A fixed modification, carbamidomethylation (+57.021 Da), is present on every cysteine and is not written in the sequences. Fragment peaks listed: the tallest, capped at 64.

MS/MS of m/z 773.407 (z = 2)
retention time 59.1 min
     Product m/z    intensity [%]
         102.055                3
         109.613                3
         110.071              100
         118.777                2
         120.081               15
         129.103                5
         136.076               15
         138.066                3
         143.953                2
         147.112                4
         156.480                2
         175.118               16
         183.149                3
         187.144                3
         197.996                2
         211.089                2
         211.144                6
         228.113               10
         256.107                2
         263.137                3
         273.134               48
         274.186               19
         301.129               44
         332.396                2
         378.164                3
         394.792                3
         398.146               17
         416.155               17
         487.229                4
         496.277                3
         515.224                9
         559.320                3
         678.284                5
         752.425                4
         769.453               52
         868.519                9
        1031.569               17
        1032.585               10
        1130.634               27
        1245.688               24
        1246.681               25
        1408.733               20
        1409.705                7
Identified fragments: imm(E) = 102.055, imm(H) = 110.071, imm(Y) = 136.076, y1+ = 175.118, PL-CO internal = 183.149, PL internal = 211.144, VY internal = 263.137, a2+ = 273.134, y2+ = 274.186, b2+ = 301.129, YDV internal = 378.164, b3-H2O+ = 398.146, b3+ = 416.155, a4+ = 487.229, PLVGE internal = 496.277, b4+ = 515.224, y5+ = 559.320, b5+ = 678.284, y7-NH3+ = 752.425, y7+ = 769.453, y8+ = 868.519, y11+ = 1245.688, y11+ M+1 = 1246.681, y12+ = 1408.733
Match: HYDVYVPLVGEVR (0.99)
PTMs: none
Elemental formula: C72H108N18O20
Matched intensity: 79%
Backbone bonds with an ion: 9 of 12
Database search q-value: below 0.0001
Protein match: Oligopeptidase F (HMPREF9195_00828, A0AA87NN43)
Location: 310-322
Measured neutral mass: 1544.799 Da
Residues whose order the peaks leave open: P7-L8, V9-E11

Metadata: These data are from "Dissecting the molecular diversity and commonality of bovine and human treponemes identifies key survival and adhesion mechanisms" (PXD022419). Sample details: material: cell pellet. Digestion was done with trypsin. For these measurements the instrument was Q Exactive.